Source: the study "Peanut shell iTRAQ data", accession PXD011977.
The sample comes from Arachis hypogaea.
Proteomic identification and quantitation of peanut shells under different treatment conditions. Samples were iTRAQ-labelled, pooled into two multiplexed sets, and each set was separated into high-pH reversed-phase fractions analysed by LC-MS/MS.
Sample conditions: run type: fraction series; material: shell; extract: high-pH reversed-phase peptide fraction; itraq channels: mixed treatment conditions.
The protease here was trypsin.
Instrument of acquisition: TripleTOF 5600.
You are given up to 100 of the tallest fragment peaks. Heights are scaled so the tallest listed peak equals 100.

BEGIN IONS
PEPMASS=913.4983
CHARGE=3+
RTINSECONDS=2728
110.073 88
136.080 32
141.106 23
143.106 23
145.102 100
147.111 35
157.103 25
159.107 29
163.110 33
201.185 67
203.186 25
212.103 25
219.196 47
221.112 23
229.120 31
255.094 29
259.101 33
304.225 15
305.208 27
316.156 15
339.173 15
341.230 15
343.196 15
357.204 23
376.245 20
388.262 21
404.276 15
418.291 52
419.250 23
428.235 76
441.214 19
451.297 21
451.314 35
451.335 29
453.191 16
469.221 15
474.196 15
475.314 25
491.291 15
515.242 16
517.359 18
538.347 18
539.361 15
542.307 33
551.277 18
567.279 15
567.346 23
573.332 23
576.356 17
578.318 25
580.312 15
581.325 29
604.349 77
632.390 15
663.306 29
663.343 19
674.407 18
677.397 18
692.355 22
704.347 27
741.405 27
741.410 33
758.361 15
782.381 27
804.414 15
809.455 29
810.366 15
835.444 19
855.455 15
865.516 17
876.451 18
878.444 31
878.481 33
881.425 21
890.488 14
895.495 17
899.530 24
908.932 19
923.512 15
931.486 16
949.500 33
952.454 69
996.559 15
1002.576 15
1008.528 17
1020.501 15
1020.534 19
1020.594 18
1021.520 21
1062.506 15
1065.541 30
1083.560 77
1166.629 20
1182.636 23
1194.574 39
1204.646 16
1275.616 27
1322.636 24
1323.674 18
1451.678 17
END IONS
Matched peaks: 110.073: imm H; 952.454: b6; 1194.574: b8; 451.314: y1; 1065.541: b7; 809.455: y4; 663.306: b3; 305.208: whole tag; 1322.636: b9; 419.250: b1; 881.425: b5; 1166.629: y7; 908.932: b13 2+; 1020.534: y6-NH3
Assignment: [iTRAQ8plex]-NEDFAALEQHIEDLTQEK[iTRAQ8plex] (confidence 99%)
Modifications: an iTRAQ 8-plex tag on the N-terminus and an iTRAQ 8-plex tag on K18
Error: +25.9 ppm
Matched intensity: 18%